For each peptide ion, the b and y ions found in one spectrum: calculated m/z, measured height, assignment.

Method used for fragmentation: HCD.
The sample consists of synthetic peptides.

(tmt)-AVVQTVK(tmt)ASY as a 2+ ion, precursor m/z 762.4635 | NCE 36
[182.0812, 4] = y1
[301.2073, 89] = b1
[400.2757, 100] = b2
[499.3441, 61] = b3
[592.8920, 66] = b7++
[627.4027, 59] = b4
[628.4105, 47] = b8++
[671.9266, 25] = b9++
[697.4082, 63] = y4
[728.4504, 52] = b5
[796.4766, 32] = y5
[827.5188, 40] = b6
[897.5243, 48] = y6
[1025.5829, 55] = y7
[1124.6512, 55] = y8
[1223.7197, 27] = y9

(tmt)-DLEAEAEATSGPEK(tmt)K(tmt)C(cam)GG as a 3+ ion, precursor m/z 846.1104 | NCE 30
[345.1971, 99] = b1
[458.2812, 36] = b2
[504.3073, 48] = y5++
[587.3238, 81] = b3
[617.3549, 66] = y7++
[645.8657, 95] = y8++
[650.3493, 31] = y4
[658.3609, 47] = b4
[689.3817, 55] = y9++
[739.9055, 49] = y10++
[775.4241, 61] = y11++
[787.4035, 100] = b5
[839.9454, 18] = y12++
[858.4406, 51] = b6
[875.4639, 49] = y13++
[939.9852, 14] = y14++
[943.9910, 19] = b14++
[975.5038, 51] = y15++
[987.4832, 58] = b7
[1007.6072, 9] = y5
[1040.0250, 25] = y16++
[1058.5204, 32] = b8
[1096.5671, 30] = y17++
[1136.6498, 9] = y6
[1159.5680, 21] = b9
[1233.7025, 17] = y7
[1290.7240, 25] = y8
[1303.6215, 9] = b11
[1377.7561, 16] = y9

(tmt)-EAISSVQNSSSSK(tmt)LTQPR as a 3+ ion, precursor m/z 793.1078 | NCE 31
[175.1190, 24] = y1
[272.1717, 75] = y2
[359.2128, 88] = b1
[400.2303, 31] = y3
[430.2499, 80] = b2
[486.3136, 9] = y6++
[501.2780, 29] = y4
[529.8296, 15] = y7++
[543.3340, 75] = b3
[614.3621, 26] = y5
[616.8616, 22] = y9++
[630.3660, 37] = b4
[660.3777, 41] = y10++
[717.3980, 91] = b5
[781.4284, 71] = y12++
[816.4664, 56] = b6
[830.9626, 23] = y13++
[874.4786, 35] = y14++
[882.4806, 38] = b13++
[917.9946, 100] = y15++
[939.0226, 34] = b14++
[944.5250, 35] = b7
[971.6199, 8] = y6
[974.5367, 51] = y16++
[989.5465, 46] = b15++
[1010.0552, 98] = y17++
[1053.5758, 83] = b16++
[1058.5680, 18] = b8
[1102.1022, 36] = b17++
[1145.6840, 23] = y8
[1232.7161, 24] = y9
[1319.7480, 16] = y10
[1433.7910, 17] = y11
[1561.8496, 9] = y12

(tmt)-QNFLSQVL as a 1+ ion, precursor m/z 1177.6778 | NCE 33
[358.2288, 35] = b1
[472.2717, 48] = b2
[619.3401, 100] = b3
[732.4242, 83] = b4
[819.4562, 53] = b5
[947.5148, 88] = b6
[1046.5833, 45] = b7

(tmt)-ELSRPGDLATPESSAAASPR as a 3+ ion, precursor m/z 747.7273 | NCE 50
[175.1190, 68] = y1
[272.1717, 38] = y2
[358.2186, 13] = b4++
[359.2037, 100] = y3
[430.2408, 7] = y4
[435.2558, 4] = b6++
[472.2969, 45] = b2
[492.7692, 78] = b7++
[501.2780, 16] = y5
[537.2647, 7] = y11++
[549.3113, 13] = b8++
[559.3289, 34] = b3
[572.3151, 11] = y6
[584.8298, 18] = b9++
[635.3536, 23] = b10++
[659.3471, 9] = y7
[683.8801, 3] = b11++
[715.4300, 4] = b4
[746.3792, 26] = y8
[748.4013, 11] = b12++
[835.4333, 4] = b14++
[875.4218, 10] = y9
[972.4745, 19] = y10
[984.5312, 19] = b7
[1073.5222, 2] = y11
[1144.5593, 4] = y12
[1257.6433, 3] = y13

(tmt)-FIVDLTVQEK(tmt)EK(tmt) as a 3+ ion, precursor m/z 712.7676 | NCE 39
[376.2757, 100] = y1
[377.2386, 36] = b1
[431.7917, 15] = y3++
[490.3227, 22] = b2
[496.3130, 5] = y4++
[505.3183, 11] = y2
[560.3423, 12] = y5++
[589.3911, 12] = b3
[609.8765, 9] = y6++
[660.4004, 5] = y7++
[704.4180, 40] = b4
[716.9424, 26] = y8++
[774.4559, 7] = y9++
[816.4922, 5] = b10++
[817.5021, 14] = b5
[823.9901, 14] = y10++
[862.5762, 6] = y3
[880.5321, 8] = y11++
[881.0135, 10] = b11++
[918.5498, 11] = b6
[1119.6774, 5] = y5

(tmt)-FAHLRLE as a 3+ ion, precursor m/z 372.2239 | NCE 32
[148.0604, 6] = y1
[261.1445, 6] = y2
[293.1710, 12] = b3++
[334.1979, 19] = y5++
[349.7130, 2] = b4++
[369.7165, 3] = y6++
[377.2386, 72] = b1
[417.2456, 24] = y3
[427.7635, 9] = b5++
[448.2757, 100] = b2
[530.3297, 88] = y4
[585.3347, 11] = b3
[667.3886, 11] = y5
[698.4187, 2] = b4
[738.4257, 6] = y6

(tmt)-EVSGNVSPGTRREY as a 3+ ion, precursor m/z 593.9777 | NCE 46
[182.0812, 4] = y1
[312.1666, 1] = y4++
[359.2128, 47] = b1
[439.7276, 4] = y7++
[458.2812, 34] = b2
[467.2249, 8] = y3
[483.2436, 2] = y8++
[545.3132, 32] = b3
[602.3347, 59] = b4
[618.3100, 2] = y11++
[657.3542, 3] = b11++
[661.8260, 1] = y12++
[711.3602, 4] = y13++
[716.3776, 100] = b5
[724.3737, 2] = y5
[781.3951, 1] = y6
[815.4460, 6] = b6
[878.4479, 3] = y7
[902.4781, 3] = b7
[965.4799, 2] = y8

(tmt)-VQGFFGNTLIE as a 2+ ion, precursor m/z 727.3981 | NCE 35
[148.0604, 13] = y1
[261.1445, 43] = y2
[329.2386, 13] = b1
[457.2972, 16] = b2
[514.3187, 21] = b3
[661.3871, 100] = b4
[808.4555, 65] = b5
[865.4769, 51] = b6
[979.5199, 50] = b7
[1080.5675, 58] = b8
[1193.6516, 21] = b9

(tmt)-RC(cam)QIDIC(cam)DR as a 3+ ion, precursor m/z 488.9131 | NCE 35
[175.1190, 57] = y1
[193.6393, 6] = b1++
[273.6546, 8] = b2++
[282.1339, 1] = y4++
[290.1459, 5] = y2
[337.6839, 10] = b3++
[386.2713, 3] = b1
[394.2260, 3] = b4++
[450.1765, 21] = y3
[451.7394, 100] = b5++
[508.2814, 12] = b6++
[546.3019, 17] = b2
[563.2606, 42] = y4
[588.2968, 8] = b7++
[645.8102, 30] = b8++
[674.3605, 2] = b3
[678.2875, 44] = y5
[791.3716, 11] = y6
[902.4716, 6] = b5
[919.4302, 2] = y7
[1015.5556, 2] = b6
[1079.4608, 3] = y8

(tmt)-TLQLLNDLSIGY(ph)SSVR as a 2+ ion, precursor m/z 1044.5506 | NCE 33
[175.1190, 60] = y1
[274.1874, 12] = y2
[331.2179, 67] = b1
[361.2194, 12] = y3
[444.3019, 61] = b2
[448.2514, 15] = y4
[572.3605, 99] = b3
[685.4446, 74] = b4
[691.2811, 6] = y5
[748.3026, 43] = y6
[798.5287, 51] = b5
[861.3866, 18] = y7
[912.5716, 22] = b6
[948.4186, 32] = y8
[1027.5985, 100] = b7
[1061.5027, 87] = y9
[1140.6826, 23] = b8
[1176.5297, 15] = y10
[1227.7146, 17] = b9
[1290.5726, 31] = y11
[1340.7987, 10] = b10
[1397.8202, 4] = b11
[1403.6566, 28] = y12
[1516.7407, 18] = y13
[1640.8499, 2] = b12
[1644.7993, 1] = y14
[1757.8833, 9] = y15
[1913.9823, 4] = b15

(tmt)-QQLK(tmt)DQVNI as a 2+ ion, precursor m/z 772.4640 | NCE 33
[246.1448, 3] = y2
[358.2288, 18] = b1
[473.2718, 2] = y4
[478.8183, 11] = b4++
[486.2874, 10] = b2
[536.3318, 100] = b5++
[599.3714, 7] = b3
[600.3611, 45] = b6++
[649.8953, 51] = b7++
[706.9167, 50] = b8++
[945.5566, 6] = y6
[1058.6407, 3] = y7
[1071.6562, 3] = b5
[1186.6993, 6] = y8